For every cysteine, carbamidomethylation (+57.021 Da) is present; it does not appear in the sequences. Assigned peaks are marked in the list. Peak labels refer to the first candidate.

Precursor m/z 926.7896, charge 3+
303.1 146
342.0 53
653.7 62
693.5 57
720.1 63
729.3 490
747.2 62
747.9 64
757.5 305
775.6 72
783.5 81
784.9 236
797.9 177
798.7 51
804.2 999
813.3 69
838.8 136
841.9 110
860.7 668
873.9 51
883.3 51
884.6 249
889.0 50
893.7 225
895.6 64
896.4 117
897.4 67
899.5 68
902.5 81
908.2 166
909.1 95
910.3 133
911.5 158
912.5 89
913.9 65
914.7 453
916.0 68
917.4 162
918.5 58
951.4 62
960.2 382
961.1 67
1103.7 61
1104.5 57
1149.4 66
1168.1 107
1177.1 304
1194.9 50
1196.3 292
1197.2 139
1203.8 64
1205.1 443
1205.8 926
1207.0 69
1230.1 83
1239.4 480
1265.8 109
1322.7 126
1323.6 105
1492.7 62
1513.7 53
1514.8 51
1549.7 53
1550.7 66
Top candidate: no confident match
Measured neutral mass: 2777.347 Da

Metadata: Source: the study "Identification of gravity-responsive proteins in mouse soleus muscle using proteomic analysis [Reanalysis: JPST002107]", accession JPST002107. Material from Mus musculus was analysed. Sample details: strain: C57BL/6J; material: soleus muscle; treatment: hindlimb unloading. Enzyme: trypsin. Measurements were performed with LTQ Orbitrap Elite as the instrument. MS2 resolution: low (0.5 m/z tolerance).